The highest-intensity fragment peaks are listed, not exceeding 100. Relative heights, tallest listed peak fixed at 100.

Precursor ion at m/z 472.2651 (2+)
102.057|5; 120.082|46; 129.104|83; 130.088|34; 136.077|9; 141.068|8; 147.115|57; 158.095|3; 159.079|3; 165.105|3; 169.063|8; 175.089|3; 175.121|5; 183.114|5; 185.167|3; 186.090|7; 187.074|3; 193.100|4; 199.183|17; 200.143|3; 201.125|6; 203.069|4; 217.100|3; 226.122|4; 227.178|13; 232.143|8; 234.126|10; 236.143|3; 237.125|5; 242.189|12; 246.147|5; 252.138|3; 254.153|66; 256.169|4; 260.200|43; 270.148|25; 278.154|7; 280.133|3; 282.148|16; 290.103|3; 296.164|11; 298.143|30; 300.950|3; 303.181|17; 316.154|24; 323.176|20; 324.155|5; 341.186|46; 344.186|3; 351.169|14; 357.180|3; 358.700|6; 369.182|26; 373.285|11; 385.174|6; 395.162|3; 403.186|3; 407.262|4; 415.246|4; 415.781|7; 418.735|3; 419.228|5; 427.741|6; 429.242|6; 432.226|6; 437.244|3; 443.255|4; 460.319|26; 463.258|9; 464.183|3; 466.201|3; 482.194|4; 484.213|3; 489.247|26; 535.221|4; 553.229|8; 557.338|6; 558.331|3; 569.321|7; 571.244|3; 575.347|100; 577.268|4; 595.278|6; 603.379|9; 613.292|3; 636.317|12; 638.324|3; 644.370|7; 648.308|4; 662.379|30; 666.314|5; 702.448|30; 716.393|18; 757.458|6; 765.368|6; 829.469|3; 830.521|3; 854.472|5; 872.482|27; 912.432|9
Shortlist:
#1 AN[Ammonia-loss]LSDSLLK	70%
Measured neutral mass: 942.516 Da
Peak assignments:
129.104  y1-H2O
130.088  y1-NH3
141.068  a2
147.115  y1
169.063  b2
183.114  LS-H2O internal
199.183  LL-CO internal
201.125  LS internal
203.069  SD internal
227.178  LL internal
242.189  y2-H2O
254.153  a3
260.200  y2
280.133  N[Ammonia-loss]LS-H2O internal
282.148  b3
290.103  SDS internal
298.143  N[Ammonia-loss]LS internal
316.154  LSD internal
341.186  a4
351.169  b4-H2O
369.182  b4
373.285  y3
403.186  LSDS internal
427.741  y8-H2O²⁺
429.242  DSLL internal
460.319  y4
463.258  prec-H2O²⁺
466.201  b5-H2O
484.213  b5
553.229  b6-H2O
557.338  y5-H2O
571.244  b6
575.347  y5
644.370  y6-H2O
662.379  y6
666.314  b7-H2O
757.458  y7-H2O
854.472  y8-H2O
872.482  y8

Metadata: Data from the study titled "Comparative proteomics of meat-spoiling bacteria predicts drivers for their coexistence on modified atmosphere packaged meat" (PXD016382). Experimental condition: material: bacterial cells; medium: meat simulation medium; time: exponential growth phase. Digestion protease: trypsin. Which instrument and fragmentation? Q Exactive HF-X and HCD.